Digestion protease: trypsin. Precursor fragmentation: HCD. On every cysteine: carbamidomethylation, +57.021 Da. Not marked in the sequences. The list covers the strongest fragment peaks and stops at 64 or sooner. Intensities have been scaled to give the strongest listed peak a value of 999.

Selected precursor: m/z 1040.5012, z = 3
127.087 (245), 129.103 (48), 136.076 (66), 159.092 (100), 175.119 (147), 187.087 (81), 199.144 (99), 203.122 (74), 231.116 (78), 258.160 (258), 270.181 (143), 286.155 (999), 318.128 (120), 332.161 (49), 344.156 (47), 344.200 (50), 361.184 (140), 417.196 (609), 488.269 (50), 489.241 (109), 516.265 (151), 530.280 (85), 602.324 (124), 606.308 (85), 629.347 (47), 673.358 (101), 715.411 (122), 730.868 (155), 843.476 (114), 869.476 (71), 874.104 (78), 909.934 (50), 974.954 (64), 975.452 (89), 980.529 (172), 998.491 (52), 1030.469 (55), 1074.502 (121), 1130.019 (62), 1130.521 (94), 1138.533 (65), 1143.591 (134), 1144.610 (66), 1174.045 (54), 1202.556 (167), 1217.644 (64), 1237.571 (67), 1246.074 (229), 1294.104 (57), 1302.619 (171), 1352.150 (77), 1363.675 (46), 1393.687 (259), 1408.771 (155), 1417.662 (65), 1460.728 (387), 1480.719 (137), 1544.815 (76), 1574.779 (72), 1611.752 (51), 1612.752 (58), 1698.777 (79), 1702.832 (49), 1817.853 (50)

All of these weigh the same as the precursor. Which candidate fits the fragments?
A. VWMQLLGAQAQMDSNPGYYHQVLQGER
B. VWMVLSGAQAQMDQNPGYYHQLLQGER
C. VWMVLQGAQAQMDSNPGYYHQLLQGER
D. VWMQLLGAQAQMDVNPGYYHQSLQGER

Best fit: B

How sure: near certain
Peak identities: Imm-Y 136.076 | Imm-W 159.092 | y1 175.119 | int MV-CO 203.122 | int MV 231.116 | a2 258.160 | b2 286.155 | int WM 318.128 | y3-NH3 344.156 | int MVL 344.200 | y3 361.184 | b3 417.196 | a4 488.269 | y4 489.241 | b4 516.265 | int WMVL 530.280 | y5 602.324 | b5 629.347 | y6 715.411 | y12^2 730.868 | y7 843.476 | y16^2 974.954 | y16^2 13C 975.452 | y8 980.529 | y17-NH3^2 1030.469 | y18^2 1074.502 | b20-H2O^2 1130.019 | b20-H2O^2 13C 1130.521 | y19^2 1138.533 | y9 1143.591 | y20^2 1174.045 | y21^2 1202.556 | y22-NH3^2 1237.571 | y22^2 1246.074 | y23-NH3^2 1294.104 | y24^2 1352.150 | y11 1363.675 | b13 1417.662 | y12 1460.728 | y13 1574.779 | y14 1702.832 | y15 1817.853